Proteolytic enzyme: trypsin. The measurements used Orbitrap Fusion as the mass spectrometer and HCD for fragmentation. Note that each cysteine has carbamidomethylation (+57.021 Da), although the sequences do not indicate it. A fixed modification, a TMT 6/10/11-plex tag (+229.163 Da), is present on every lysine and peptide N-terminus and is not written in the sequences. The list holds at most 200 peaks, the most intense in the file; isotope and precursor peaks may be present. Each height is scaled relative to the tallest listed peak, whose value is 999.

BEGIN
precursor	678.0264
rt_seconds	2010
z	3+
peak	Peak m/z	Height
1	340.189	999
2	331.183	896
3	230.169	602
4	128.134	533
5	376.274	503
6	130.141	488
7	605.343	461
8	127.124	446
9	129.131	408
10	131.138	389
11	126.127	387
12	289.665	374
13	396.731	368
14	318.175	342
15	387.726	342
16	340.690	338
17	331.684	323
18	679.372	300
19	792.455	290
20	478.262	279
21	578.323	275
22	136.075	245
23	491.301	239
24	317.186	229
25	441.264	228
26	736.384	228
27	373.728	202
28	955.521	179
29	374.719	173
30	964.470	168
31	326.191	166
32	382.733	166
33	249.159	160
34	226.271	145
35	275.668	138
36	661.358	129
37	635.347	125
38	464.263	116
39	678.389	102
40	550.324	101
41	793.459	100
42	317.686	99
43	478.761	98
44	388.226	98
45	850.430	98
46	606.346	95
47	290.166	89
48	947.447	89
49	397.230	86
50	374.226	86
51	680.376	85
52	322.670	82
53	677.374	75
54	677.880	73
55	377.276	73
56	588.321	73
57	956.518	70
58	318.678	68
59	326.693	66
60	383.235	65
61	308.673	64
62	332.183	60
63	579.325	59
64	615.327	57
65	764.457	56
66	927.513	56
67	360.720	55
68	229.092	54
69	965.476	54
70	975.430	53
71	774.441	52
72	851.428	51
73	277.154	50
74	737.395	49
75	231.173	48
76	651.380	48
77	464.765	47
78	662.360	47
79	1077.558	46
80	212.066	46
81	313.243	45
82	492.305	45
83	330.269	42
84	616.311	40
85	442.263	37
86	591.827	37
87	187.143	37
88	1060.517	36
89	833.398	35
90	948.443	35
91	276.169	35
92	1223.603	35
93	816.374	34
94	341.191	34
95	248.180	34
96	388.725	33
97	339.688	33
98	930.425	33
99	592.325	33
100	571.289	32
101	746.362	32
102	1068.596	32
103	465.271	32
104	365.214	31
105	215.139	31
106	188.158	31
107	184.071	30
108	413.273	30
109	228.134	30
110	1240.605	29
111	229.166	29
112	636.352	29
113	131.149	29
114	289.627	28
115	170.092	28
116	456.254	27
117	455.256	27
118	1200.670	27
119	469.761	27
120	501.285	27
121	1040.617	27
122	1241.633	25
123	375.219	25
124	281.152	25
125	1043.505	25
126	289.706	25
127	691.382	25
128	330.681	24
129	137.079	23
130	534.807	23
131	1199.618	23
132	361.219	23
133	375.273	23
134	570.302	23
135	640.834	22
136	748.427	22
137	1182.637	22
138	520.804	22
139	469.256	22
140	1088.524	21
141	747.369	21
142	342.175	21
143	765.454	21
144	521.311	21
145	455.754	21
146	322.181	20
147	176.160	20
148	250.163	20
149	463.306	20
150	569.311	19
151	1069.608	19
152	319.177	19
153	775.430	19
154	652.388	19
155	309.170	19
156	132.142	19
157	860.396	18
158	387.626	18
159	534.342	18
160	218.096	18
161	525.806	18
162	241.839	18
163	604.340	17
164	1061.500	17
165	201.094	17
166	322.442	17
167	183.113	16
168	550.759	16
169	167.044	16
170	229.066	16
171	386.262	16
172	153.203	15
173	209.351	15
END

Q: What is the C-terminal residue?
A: Lysine, i.e. K.

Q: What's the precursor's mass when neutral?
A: 2031.057 Da. Working: subtract the proton mass 1.00728 from the m/z, then multiply by 3.

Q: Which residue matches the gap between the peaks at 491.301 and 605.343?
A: That is a gap of 114.042, so it matches asparagine (N) (residue mass 114.043).

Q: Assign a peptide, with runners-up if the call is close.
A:
  PNHTIYINNMNDK - confident, 99%

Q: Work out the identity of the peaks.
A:
reporter ion	126.127
reporter ion	127.124
reporter ion	128.134
reporter ion	129.131
reporter ion	130.141
reporter ion	131.138
reporter ion	131.149
reporter ion M+1	132.142
imm(Y)	136.075
imm(Y) M+1	137.079
int(TI-CO)	187.143
int(TI)	215.139
int(IN)	228.134
int(NN)	229.092
tag ion	230.169
tag ion M+1	231.173
int(IY-CO)	249.159
int(IY-CO) M+1	250.163
int(IY)	277.154
b3-NH3++	281.152
b3++	289.665
b3++ M+1	290.166
b4-H2O++	331.183
b4-H2O++ M+1	331.684
b4-H2O++ M+2	332.183
b4++	340.189
b4++ M+1	340.690
b4++ M+2	341.191
int(INN)	342.175
y1+	376.274
y1+ M+1	377.276
b5-H2O++	387.726
b5-H2O++ M+1	388.226
b5-H2O++ M+2	388.725
b5++	396.731
b5++ M+1	397.230
a2+	413.273
b2+	441.264
b6-H2O++	469.256
b6++	478.262
b6++ M+1	478.761
y2+	491.301
y2+ M+1	492.305
b7++	534.807
a3+	550.324
b3+	578.323
b3+ M+1	579.325
y3-NH3+	588.321
b8++	591.827
b8++ M+1	592.325
y3+	605.343
y3+ M+1	606.346
b4-H2O+	661.358
b4-H2O+ M+1	662.360
y4+	736.384
a5+	764.457
a5+ M+1	765.454
b5-H2O+	774.441
b5-NH3+	775.430
b5+	792.455
b5+ M+1	793.459
y5-NH3+	833.398
y5+	850.430
y5+ M+1	851.428
y6-NH3+	947.447
y6-NH3+ M+1	948.443
b6+	955.521
b6+ M+1	956.518
y6+	964.470
y6+ M+1	965.476
b7+	1068.596
b7+ M+1	1069.608
y7+	1077.558
b8+	1182.637
y8+	1240.605

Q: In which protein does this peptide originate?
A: U2 small nuclear ribonucleoprotein B'' (SNRPB2, P08579), residues 5 to 17.

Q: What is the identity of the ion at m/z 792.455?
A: That peak, m/z 792.455, is b5+: the first 5 residues (PNHTI), charge 1+.

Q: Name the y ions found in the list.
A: y1, y2, y3, y4, y5, y6, y7 and y8.

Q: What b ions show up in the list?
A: b2, b3, b4, b5, b6, b7 and b8.